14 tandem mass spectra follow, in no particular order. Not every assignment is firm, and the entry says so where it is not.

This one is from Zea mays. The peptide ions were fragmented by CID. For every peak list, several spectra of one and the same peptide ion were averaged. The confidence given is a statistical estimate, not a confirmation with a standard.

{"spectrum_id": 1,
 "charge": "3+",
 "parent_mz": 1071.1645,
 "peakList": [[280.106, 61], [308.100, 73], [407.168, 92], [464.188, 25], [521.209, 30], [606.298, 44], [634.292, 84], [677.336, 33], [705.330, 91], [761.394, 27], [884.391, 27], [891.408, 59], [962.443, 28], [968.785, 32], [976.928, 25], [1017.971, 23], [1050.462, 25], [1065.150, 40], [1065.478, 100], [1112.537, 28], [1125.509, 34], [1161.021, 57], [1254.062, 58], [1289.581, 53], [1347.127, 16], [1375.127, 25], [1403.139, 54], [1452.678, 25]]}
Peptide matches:
#1 C[Carbamidomethyl]FVGGLAWATDDHSLHNAFSTYGEVLESK - 0.90
Fragment assignments: a2 at 280.11; b2 at 308.10; b3 at 407.17; b4 at 464.19; b5 at 521.21; a6 at 606.30; b6 at 634.29; a7 at 677.34; b7 at 705.33; y7 at 761.39; b16 2+ at 884.39; b8 at 891.41; b9 at 962.44; y27 3+ at 968.79; b18 2+ at 976.93; b19 2+ at 1050.46; parent-H2O 3+ at 1065.15; parent-NH3 3+ at 1065.48; y10 at 1112.54; y20 2+ at 1125.51; y21 2+ at 1161.02; y22 2+ at 1254.06; y23 2+ at 1289.58; y26 2+ at 1403.14; y27 2+ at 1452.68

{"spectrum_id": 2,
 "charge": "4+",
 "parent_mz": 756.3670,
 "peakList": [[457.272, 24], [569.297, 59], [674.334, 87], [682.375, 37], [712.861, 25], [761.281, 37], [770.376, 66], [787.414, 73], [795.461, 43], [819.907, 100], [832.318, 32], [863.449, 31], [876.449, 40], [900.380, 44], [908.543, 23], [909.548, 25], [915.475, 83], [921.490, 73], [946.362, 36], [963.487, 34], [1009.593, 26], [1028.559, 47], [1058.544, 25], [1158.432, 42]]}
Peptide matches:
#1 C[Carbamidomethyl]LDWGEAGGPDLIVDDGGDATLLIHEGVK - 0.90
Fragment assignments: y5 at 569.30; y6 at 682.38; y14 2+ at 712.86; b6 at 761.28; y15 2+ at 770.38; y7 at 795.46; y16 2+ at 819.91; b7 at 832.32; y17 2+ at 876.45; y8 at 908.54; y8 iso1 at 909.55; b9 at 946.36; y9 at 1009.59; y21-H2O 2+ at 1058.54; b11 at 1158.43

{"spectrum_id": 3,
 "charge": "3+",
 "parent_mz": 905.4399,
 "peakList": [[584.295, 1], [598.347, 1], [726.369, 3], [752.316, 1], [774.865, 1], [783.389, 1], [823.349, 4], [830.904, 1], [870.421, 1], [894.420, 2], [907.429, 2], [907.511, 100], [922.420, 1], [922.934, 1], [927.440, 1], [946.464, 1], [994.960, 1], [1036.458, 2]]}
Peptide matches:
#1 ALAAQEAAGSGPPGQGTTINVADSSANMK - 0.90
Fragment assignments: b6 at 584.30; b8 at 726.37; y7 at 752.32; b9 at 783.39; y8 at 823.35; b10 at 870.42; y18 2+ at 894.42; y9 at 922.42; y19 2+ at 922.93; b11 at 927.44; y21 2+ at 994.96; y10 at 1036.46

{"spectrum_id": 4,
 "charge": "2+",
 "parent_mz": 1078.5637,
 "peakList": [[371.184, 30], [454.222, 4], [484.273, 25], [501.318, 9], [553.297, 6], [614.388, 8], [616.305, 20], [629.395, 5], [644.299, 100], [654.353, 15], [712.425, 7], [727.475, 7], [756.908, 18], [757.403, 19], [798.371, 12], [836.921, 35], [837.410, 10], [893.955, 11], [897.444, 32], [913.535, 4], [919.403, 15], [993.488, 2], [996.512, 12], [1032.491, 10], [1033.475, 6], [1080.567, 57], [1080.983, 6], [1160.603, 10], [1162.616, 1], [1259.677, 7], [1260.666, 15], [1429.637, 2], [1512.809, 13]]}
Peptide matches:
#1 AVEALC[Carbamidomethyl]PGVVSC[Carbamidomethyl]ADILALAAR - 0.99
Fragment assignments: b4 at 371.18; b5 at 484.27; y5 at 501.32; y6 at 614.39; a6 at 616.31; b6 at 644.30; y7 at 727.48; y15 2+ at 756.91; y15 2+ iso1 at 757.40; b8 at 798.37; y16 2+ at 836.92; y16 2+ iso1 at 837.41; b9 at 897.44; y9 at 913.54; y19 2+ at 993.49; b10 at 996.51; y11 at 1160.60; y12 at 1259.68; b14 at 1429.64; y15 at 1512.81

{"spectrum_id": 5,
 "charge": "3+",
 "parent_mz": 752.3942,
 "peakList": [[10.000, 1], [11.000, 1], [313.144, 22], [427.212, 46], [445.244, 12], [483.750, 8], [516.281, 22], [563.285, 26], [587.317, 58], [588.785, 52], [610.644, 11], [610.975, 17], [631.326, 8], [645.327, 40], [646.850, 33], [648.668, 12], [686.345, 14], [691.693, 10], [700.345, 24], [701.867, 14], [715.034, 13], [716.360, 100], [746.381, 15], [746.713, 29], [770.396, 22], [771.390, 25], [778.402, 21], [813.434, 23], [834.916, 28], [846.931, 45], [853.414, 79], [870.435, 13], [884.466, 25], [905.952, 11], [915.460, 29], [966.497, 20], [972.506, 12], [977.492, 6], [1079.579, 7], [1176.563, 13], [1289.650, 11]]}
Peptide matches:
#1 [Acetyl]-AAQLHHALYELLHEAAAAQR - 0.99
Fragment assignments: b3 at 313.14; y8 2+ at 427.21; y4 at 445.24; y9 2+ at 483.75; y5 at 516.28; b5 at 563.29; y6 at 587.32; b10 2+ at 588.79; b11 2+ at 645.33; y12 2+ at 686.35; b6 at 700.35; b12 2+ at 701.87; y7 at 716.36; parent-H2O 3+ at 746.38; parent-NH3 3+ at 746.71; b13 2+ at 770.40; y14 2+ at 778.40; b14 2+ at 834.92; y15 2+ at 846.93; y8 at 853.41; b15 2+ at 870.44; b8 at 884.47; b16 2+ at 905.95; y16 2+ at 915.46; y9 at 966.50; y10 at 1079.58; b10 at 1176.56; b11 at 1289.65

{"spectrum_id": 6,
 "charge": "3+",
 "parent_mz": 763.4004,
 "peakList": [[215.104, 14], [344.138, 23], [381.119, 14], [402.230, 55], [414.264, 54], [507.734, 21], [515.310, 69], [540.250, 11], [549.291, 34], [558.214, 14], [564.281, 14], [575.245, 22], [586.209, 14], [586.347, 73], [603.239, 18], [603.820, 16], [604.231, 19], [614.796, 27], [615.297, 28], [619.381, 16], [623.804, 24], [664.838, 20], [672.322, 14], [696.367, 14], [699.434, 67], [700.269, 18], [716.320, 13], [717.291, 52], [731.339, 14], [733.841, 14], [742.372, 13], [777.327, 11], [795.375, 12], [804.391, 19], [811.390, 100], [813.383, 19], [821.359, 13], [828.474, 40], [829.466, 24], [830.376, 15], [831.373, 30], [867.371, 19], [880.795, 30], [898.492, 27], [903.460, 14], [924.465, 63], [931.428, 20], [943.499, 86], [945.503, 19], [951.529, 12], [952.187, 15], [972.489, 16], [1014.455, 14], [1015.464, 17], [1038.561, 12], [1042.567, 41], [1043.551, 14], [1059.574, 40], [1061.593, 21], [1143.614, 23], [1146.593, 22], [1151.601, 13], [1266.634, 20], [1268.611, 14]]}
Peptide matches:
#1 AN[Deamidated]SESNIITTITVDEIATPGLK - 0.65
#2 ANSESN[Deamidated]IITTITVDEIATPGLK - 0.35
Same sequence; the site is what is uncertain.
Fragment assignments, assuming the first: int VDE at 344.14; y4 at 414.26; y5 at 515.31; b6-H2O at 586.21; y6 at 586.35; y7 at 699.43; b7-NH3 at 700.27; b7 at 717.29; y8 at 828.47; y8 iso1 at 829.47; b8 at 830.38; b9 at 931.43; y9 at 943.50; b10-H2O at 1014.46; b10-NH3 at 1015.46; y10 at 1042.57; y11 at 1143.61

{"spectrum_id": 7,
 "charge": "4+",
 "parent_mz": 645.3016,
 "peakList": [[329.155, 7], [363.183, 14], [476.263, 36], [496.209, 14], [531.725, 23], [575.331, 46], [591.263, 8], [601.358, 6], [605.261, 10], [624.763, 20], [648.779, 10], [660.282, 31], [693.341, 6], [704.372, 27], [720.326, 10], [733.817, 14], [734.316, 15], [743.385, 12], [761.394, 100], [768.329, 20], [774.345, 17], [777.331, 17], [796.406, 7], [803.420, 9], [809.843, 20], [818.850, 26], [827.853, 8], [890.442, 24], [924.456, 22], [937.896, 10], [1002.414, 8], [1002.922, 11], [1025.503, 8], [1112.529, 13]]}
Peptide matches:
#1 AWATDDHSLHNAFSTYGEVLESK - 0.99
Fragment assignments: b3 at 329.16; y3 at 363.18; y4 at 476.26; y5 at 575.33; b11 2+ at 624.76; b12 2+ at 660.28; y6 at 704.37; b13 2+ at 733.82; b13 2+ iso1 at 734.32; y7-H2O at 743.39; y7 at 761.39; b14-H2O 2+ at 768.33; y21 3+ at 774.35; b14 2+ at 777.33; b15-H2O 2+ at 818.85; b15 2+ at 827.85; y8 at 924.46; b17 2+ at 937.90; b18 2+ at 1002.41; b18 2+ iso1 at 1002.92; y9 at 1025.50; y10 at 1112.53

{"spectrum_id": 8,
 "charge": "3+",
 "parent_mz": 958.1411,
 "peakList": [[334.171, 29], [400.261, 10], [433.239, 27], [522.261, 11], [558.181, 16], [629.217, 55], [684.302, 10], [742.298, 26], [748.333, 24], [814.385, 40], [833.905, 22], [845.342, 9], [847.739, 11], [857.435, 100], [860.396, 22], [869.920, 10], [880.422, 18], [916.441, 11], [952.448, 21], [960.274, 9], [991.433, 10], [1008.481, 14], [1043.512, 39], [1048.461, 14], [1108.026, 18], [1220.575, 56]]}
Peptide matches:
#1 AYVVPQHVEELLQC[Carbamidomethyl]YWPGTSDKPR - 0.90
Fragment assignments: b3 at 334.17; y3 at 400.26; b4 at 433.24; y9 2+ at 522.26; b14 2+ at 833.91; y8 at 857.44; y15-H2O 2+ at 916.44; parent-NH3 3+ at 952.45; b16 2+ at 1008.48; y9 at 1043.51; y18 2+ at 1108.03; y20 2+ at 1220.58

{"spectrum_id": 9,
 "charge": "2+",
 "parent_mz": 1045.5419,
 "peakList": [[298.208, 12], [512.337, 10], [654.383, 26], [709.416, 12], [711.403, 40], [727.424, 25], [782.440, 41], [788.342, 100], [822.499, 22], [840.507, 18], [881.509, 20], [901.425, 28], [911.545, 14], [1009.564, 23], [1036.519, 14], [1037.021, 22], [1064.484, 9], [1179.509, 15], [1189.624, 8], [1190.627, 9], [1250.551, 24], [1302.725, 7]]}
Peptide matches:
#1 ALILTNTIADYLPDEQSGR - 0.90
Fragment assignments: b3 at 298.21; b5 at 512.34; b7-H2O at 709.42; b7 at 727.42; y7 at 788.34; b8-H2O at 822.50; b8 at 840.51; y8 at 901.43; b9 at 911.55; parent-H2O 2+ at 1036.52; parent-NH3 2+ at 1037.02; y9 at 1064.48; y10 at 1179.51; b11 at 1189.62; b11 iso1 at 1190.63; y11 at 1250.55; b12 at 1302.73

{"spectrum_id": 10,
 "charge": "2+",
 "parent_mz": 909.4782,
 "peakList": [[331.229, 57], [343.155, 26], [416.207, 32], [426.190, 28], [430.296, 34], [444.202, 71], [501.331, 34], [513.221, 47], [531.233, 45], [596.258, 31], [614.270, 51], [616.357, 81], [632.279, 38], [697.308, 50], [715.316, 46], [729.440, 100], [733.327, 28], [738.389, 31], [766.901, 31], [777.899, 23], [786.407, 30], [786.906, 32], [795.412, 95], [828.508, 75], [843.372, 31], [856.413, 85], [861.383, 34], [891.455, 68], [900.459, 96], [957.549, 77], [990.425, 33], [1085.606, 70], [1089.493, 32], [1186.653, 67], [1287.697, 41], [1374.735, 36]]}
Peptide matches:
#1 DLGGTSTTQEVIDAVIAK - 0.99
Fragment assignments: y3 at 331.23; b4 at 343.16; a5 at 416.21; b5-H2O at 426.19; y4 at 430.30; b5 at 444.20; y5 at 501.33; b6-H2O at 513.22; b6 at 531.23; b7-H2O at 614.27; y6 at 616.36; b7 at 632.28; b8-H2O at 715.32; y7 at 729.44; b8 at 733.33; y14 2+ at 738.39; y15 2+ at 766.90; y16-H2O 2+ at 786.41; y16-H2O 2+ iso1 at 786.91; y16 2+ at 795.41; y8 at 828.51; b9-H2O at 843.37; b9 at 861.38; parent-H2O 2+ at 900.46; y9 at 957.55; b10 at 990.43; y10 at 1085.61; b11 at 1089.49; y11 at 1186.65; y12 at 1287.70; y13 at 1374.74

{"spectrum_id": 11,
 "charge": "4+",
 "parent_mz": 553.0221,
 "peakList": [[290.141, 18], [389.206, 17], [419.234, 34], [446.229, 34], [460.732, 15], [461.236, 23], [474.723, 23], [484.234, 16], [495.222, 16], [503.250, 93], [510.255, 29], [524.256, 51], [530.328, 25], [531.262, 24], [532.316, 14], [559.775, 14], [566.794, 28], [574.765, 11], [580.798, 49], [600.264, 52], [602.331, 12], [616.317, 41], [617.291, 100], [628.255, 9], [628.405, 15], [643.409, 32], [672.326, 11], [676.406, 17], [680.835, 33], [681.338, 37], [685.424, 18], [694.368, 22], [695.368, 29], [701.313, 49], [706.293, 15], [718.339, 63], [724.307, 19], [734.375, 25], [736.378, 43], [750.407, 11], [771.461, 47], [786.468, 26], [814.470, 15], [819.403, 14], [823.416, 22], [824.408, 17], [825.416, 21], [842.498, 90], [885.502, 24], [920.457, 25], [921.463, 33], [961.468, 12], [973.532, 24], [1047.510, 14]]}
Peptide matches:
#1 DHNKPVQEVLAEMTNGGVDR - 0.99
Fragment assignments: y2 at 290.14; y3 at 389.21; y4 at 446.23; b8 2+ at 474.72; b4 at 495.22; y5 at 503.25; b9 2+ at 524.26; b10 2+ at 580.80; y6-NH3 at 600.26; b11 2+ at 616.32; y6 at 617.29; b12-NH3 2+ at 672.33; b12 2+ at 680.84; b12 2+ iso1 at 681.34; y7-NH3 at 701.31; y7 at 718.34; b7 at 819.40; b9 at 1047.51

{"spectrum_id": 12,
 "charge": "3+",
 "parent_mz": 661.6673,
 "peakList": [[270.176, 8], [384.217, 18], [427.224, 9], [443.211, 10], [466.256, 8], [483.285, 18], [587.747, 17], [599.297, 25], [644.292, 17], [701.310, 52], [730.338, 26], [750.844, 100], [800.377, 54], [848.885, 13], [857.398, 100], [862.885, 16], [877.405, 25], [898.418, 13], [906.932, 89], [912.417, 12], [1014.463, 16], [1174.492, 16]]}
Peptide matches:
#1 AVVNVVNIC[Carbamidomethyl]HFMGVMHR - 0.99
Fragment assignments: b3 at 270.18; b4 at 384.22; int NVVN at 427.22; y3 at 443.21; b5-NH3 at 466.26; b5 at 483.29; y9 2+ at 587.75; y5 at 599.30; y10 2+ at 644.29; y11 2+ at 701.31; y6 at 730.34; y12 2+ at 750.84; y13 2+ at 800.38; y14-NH3 2+ at 848.89; y14 2+ at 857.40; y7 at 877.41; y15-NH3 2+ at 898.42; y15 2+ at 906.93; y8 at 1014.46; y9 at 1174.49

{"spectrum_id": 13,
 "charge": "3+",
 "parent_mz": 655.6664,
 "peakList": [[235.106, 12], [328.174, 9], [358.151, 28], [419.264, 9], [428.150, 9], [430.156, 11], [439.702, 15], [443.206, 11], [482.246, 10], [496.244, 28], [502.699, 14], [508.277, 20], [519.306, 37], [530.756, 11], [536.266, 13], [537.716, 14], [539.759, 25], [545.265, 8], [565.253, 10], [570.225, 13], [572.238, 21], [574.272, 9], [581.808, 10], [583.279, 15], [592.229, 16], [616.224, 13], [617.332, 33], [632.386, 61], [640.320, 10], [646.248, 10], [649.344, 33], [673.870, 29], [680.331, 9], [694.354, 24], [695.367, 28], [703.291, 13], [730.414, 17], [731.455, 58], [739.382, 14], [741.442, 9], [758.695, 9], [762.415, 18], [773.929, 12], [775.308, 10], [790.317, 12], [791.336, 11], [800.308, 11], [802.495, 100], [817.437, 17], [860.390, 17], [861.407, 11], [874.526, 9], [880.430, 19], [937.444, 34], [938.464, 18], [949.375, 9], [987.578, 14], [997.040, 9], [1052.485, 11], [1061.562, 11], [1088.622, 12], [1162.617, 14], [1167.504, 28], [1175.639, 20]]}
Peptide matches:
#1 DVIDEMSSTNAAVLTSALK - 0.99
Fragment assignments: b3 at 328.17; int IDE at 358.15; b4 at 443.21; y5 at 519.31; b5 at 572.24; y6 at 632.39; b6 at 703.29; y7 at 731.46; b7 at 790.32; y8 at 802.50; y10 at 987.58; y11 at 1088.62; y12 at 1175.64

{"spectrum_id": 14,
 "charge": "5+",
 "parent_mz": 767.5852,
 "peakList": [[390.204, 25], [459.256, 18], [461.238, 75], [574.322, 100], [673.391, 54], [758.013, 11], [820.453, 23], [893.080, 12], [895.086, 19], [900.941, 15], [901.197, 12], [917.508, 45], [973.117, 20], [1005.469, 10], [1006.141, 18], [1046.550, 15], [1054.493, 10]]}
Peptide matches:
#1 AYAC[Carbamidomethyl]VNDSAWHQLISHWLNTHAVIEPFVIATNR - 0.60
Fragment assignments: y3 at 390.20; y8 2+ at 459.26; y4 at 461.24; y5 at 574.32; y6 at 673.39; y7 at 820.45; y8 at 917.51; b25 3+ at 973.12; b26 3+ at 1005.47; y9 at 1046.55; b27 3+ at 1054.49